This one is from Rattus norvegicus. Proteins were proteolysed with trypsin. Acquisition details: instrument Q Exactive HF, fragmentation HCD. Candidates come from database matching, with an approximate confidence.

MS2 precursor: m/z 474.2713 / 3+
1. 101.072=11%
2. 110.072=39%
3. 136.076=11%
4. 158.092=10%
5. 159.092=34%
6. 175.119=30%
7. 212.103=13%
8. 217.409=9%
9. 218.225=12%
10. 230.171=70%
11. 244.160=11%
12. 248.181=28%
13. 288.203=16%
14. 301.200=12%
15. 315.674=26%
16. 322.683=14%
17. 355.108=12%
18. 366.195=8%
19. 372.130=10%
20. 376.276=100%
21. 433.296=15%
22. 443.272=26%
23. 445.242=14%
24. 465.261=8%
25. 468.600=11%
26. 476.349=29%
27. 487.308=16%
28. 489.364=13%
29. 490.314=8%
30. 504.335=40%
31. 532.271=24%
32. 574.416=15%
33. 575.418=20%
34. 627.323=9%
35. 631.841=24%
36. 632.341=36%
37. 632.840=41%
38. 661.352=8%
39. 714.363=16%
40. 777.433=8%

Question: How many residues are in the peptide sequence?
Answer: Residue count: 7.

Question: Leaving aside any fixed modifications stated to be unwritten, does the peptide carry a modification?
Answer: Reportable modification: yes; a TMT 6/10/11-plex tag on the N-terminus and a TMT 6/10/11-plex tag on K7.

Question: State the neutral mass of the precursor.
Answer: The neutral mass is 1419.792 Da, from (m/z − 1.00728) × 3.

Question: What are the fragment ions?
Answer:
376.28: y1
504.34: y2
322.68: b3²⁺
366.20: b4²⁺
487.31: y2-NH3
244.16: y2-NH3²⁺
627.32: b3-NH3
714.36: b4-NH3
468.60: parent-NH3³⁺
101.07: imm Q
159.09: imm W
230.17: intact tag

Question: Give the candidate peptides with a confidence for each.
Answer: [TMT6plex]-REESWQK[TMT6plex] (confident)